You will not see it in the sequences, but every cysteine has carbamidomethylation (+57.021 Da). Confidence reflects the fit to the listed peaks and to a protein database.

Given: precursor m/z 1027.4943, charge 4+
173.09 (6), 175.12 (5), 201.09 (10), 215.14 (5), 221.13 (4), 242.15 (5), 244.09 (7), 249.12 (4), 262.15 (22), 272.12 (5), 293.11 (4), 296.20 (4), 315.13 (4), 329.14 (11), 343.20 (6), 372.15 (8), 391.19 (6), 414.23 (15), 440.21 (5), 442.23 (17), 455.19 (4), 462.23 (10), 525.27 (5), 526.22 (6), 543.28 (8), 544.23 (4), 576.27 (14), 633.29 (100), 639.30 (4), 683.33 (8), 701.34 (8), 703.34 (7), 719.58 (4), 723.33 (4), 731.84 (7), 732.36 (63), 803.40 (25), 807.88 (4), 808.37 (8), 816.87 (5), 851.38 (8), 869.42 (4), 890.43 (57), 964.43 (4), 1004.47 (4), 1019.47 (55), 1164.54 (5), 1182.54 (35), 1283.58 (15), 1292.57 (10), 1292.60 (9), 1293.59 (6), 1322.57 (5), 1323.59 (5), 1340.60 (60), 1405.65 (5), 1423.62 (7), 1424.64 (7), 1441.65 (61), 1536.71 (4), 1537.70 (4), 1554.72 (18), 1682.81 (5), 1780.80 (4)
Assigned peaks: -
ID: unidentified
Neutral mass: 4105.948 Da

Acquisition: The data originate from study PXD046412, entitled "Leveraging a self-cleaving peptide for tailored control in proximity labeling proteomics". Sample origin: Homo sapiens. The sample: material: cells; extract: streptavidin pull-down of biotinylated proteins. The protease here was trypsin. For these measurements the instrument was Q Exactive HF. Low-resolution MS/MS; allow 0.5 m/z on fragment masses.